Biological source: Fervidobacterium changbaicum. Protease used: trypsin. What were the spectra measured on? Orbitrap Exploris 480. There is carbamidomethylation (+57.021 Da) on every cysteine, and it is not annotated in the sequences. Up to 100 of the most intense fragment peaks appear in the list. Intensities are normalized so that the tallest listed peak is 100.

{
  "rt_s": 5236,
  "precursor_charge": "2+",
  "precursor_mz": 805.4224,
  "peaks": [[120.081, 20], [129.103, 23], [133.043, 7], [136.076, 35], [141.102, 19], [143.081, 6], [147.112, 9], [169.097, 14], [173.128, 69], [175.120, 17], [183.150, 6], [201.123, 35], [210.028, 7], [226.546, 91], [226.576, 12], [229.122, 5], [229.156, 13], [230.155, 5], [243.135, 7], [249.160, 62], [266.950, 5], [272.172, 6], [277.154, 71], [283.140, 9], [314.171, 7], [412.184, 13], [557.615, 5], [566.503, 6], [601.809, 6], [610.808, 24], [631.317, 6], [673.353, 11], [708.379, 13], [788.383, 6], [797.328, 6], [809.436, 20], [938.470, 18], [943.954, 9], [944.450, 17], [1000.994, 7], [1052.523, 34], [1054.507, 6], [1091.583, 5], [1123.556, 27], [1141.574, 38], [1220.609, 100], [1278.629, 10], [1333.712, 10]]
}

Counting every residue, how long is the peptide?
Peptide length = 13 residues.

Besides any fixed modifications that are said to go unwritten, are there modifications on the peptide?
No, none to report.

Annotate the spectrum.
120.081 imm F, 136.076 imm Y, 141.102 int PA-28, 169.097 int PA, 175.120 y1, 249.160 a2, 277.154 b2, 283.140 int PAN, 412.184 int PANE, 601.809 y10-18^2, 610.808 y10^2, 708.379 y5, 809.436 y6, 938.470 y7, 1052.523 y8, 1123.556 y9, 1220.609 y10, 1333.712 y11

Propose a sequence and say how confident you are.
1. LYLPANETTFVWR 99%

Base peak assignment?
m/z 1220.609 is due to y10, that is, the last 10 residues (PANETTFVWR), charge 1+.